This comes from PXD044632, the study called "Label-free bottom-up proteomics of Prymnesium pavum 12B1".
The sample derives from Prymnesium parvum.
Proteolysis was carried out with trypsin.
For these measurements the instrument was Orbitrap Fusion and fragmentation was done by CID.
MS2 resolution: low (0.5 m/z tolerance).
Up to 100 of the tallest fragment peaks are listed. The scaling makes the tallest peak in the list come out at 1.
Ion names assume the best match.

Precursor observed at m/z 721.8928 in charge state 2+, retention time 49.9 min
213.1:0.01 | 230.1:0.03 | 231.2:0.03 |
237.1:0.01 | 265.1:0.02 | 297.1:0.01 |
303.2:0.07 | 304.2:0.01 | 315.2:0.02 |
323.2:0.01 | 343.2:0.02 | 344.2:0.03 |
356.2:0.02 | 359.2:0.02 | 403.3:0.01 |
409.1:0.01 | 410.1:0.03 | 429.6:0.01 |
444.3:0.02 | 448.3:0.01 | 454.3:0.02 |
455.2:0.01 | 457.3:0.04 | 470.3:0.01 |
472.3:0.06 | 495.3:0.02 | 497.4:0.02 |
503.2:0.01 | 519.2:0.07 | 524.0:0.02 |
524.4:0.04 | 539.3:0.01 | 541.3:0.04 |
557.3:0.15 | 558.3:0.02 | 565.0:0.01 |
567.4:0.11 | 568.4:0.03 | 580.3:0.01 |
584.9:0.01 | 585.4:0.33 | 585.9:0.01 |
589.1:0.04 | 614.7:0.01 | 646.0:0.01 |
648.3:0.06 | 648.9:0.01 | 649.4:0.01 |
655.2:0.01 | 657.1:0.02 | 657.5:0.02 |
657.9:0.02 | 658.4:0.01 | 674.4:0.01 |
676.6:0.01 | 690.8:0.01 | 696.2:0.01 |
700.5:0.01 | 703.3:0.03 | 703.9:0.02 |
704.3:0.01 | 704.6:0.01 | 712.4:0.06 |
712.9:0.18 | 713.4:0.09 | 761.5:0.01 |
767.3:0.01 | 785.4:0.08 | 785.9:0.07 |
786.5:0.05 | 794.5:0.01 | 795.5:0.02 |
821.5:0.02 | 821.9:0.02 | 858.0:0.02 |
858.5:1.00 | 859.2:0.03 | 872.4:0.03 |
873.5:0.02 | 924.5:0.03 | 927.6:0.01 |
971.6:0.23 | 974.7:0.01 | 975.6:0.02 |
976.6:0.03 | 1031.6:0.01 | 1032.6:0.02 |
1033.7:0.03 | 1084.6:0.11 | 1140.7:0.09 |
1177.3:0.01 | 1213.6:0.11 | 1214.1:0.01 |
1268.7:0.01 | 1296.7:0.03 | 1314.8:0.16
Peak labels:
y2 +QR	303.2
y4 +SE	519.2
y5 +E	648.3
y7 +PI	858.5
y8 +L	971.6
y9 +I	1084.6
y10 +E	1213.6
y11 +T	1314.8
y11++	657.9
b2 +KT	230.1
b3 +E	359.2
b4 +I	472.3
b5 +L	585.4
b7 +PI	795.5
b8 +E	924.5
b10 +SE	1140.7
y11-H2O	1296.7
b4-H2O	454.3
b5-H2O	567.4
a5	557.3
p-H2O++	712.9
Plausible peptides: {"KTEILPIESEQR": 0.99}
Theoretical neutral mass: 1441.7777 Da | Explained intensity: 64% | Backbone bonds with an ion: 8 of 11